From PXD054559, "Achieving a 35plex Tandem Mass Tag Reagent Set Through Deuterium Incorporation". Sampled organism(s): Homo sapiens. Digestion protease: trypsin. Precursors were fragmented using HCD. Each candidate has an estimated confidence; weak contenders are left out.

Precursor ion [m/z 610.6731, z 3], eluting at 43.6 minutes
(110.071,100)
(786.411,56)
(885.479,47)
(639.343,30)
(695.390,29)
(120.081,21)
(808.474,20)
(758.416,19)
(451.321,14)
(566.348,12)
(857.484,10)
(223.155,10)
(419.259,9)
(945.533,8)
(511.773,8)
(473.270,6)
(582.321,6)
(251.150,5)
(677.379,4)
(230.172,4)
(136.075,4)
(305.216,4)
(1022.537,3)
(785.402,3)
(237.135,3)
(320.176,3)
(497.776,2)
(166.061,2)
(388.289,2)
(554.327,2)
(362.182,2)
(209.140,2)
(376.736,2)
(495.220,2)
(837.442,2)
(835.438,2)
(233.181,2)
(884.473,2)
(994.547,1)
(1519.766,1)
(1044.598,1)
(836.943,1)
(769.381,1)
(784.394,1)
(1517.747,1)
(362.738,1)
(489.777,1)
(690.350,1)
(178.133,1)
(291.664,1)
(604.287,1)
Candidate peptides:
- [TMTpro]-NYGFVHIEDK[TMTpro] | near certain
Modifications: a TMTpro tag on the N-terminus and a TMTpro tag on K10 | Chemical formula: C72[13C]14H130N16[15N]4O23 | Theoretical neutral mass: 1828.9969 Da | Precursor mass error: +0.3 ppm | Intensity explained: 92% | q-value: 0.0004 | Measured neutral mass: 1828.997 Da
Annotation:
(110.071,100) Imm-H
(786.411,56) b4
(885.479,47) b5
(639.343,30) b3
(695.390,29) y3
(120.081,21) Imm-F
(808.474,20) y4
(758.416,19) a4
(451.321,14) y1
(566.348,12) y2
(857.484,10) a5
(223.155,10) int HI-CO
(419.259,9) b1
(945.533,8) y5
(511.773,8) b6^2
(473.270,6) y5^2
(582.321,6) b2
(251.150,5) int HI
(677.379,4) y3-H2O
(230.172,4) n/a
(136.075,4) Imm-Y
(305.216,4) cleaved tag
(1022.537,3) b6
(785.402,3) n/a
(237.135,3) int VH
(320.176,3) n/a
(497.776,2) n/a
(166.061,2) n/a
(388.289,2) n/a
(554.327,2) a2
(362.182,2) n/a
(209.140,2) int VH-CO
(376.736,2) n/a
(495.220,2) int HIED
(837.442,2) n/a
(835.438,2) n/a
(233.181,2) n/a
(884.473,2) n/a
(994.547,1) a6
(1519.766,1) n/a
(1044.598,1) y6
(836.943,1) n/a
(769.381,1) b4-NH3
(784.394,1) n/a
(1517.747,1) n/a
(362.738,1) n/a
(489.777,1) n/a
(690.350,1) b9^2
(178.133,1) n/a
(291.664,1) n/a
(604.287,1) n/a